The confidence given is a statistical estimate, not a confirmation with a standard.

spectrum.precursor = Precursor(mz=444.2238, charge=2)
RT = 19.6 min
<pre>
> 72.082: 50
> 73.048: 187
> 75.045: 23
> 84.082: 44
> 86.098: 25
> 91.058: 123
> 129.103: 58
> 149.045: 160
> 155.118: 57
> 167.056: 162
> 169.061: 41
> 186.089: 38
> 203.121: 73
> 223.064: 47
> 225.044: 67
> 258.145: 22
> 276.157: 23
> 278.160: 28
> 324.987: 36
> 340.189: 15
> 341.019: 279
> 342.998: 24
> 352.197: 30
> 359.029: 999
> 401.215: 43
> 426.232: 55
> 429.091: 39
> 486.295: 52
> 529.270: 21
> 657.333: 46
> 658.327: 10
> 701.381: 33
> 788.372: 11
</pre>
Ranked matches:
#1 VMQQPER, probability 90%
PTMs: none; Theoretical neutral mass: 886.4331 Da; Error: -0.0 ppm; Bond coverage: 4 of 6; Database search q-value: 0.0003; Residues the ladder does not order: P5-R7
What each peak is:
203.121 a(2)
72.082 imm V
657.333 y(5)
401.215 y(3)
529.270 y(4)
788.372 y(6)

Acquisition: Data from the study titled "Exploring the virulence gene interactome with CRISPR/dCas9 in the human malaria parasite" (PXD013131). Derived from Plasmodium falciparum 3D7. Recorded for this sample: strain: 3D7. Digestion was done with trypsin. Spectra from Q Exactive HF-X, fragmentation method HCD.